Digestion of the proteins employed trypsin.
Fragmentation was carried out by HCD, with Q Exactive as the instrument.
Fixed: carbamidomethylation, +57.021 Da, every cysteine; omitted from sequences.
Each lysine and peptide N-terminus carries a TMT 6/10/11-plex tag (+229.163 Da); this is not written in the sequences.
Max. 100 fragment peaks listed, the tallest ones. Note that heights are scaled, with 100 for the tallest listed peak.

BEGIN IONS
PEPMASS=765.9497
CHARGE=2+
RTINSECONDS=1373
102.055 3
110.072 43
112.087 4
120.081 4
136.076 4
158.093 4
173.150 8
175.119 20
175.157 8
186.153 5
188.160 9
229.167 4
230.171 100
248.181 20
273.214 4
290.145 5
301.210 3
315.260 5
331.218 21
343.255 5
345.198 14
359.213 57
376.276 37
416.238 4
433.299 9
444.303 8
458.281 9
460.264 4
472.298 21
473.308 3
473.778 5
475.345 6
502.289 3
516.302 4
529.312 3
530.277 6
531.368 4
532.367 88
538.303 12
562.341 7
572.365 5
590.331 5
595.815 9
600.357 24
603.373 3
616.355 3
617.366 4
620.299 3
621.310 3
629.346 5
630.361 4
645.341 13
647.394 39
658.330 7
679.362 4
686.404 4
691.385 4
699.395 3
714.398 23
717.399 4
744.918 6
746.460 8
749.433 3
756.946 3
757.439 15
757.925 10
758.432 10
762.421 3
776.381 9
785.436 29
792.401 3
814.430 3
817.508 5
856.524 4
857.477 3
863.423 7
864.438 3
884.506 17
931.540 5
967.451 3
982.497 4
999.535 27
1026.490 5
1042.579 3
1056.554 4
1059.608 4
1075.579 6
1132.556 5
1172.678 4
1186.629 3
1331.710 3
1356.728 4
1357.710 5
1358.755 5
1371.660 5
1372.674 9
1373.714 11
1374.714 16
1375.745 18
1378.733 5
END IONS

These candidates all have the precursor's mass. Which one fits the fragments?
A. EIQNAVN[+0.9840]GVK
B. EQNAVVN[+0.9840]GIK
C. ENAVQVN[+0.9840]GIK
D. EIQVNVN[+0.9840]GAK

Option A: EIQNAVN[+0.9840]GVK.

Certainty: 0.99
Annotated peaks: y1 = 376.276, y2 = 475.345, y3 = 532.367, y4 = 647.394, y5 = 746.460, y7 = 931.540, y8 = 1059.608, y9 = 1172.678, b1 = 359.213, b2 = 472.298, b3 = 600.357, b4 = 714.398, b5 = 785.436, b6 = 884.506, b7 = 999.535, b8 = 1056.554, y4-17 = 630.361, y8-17 = 1042.579, b7-17 = 982.497, a1 = 331.218, a2 = 444.303, a3 = 572.365, a4 = 686.404, precursor-18^2 = 756.946, precursor-17^2 = 757.439, imm(E) = 102.055, cleaved tag = 230.171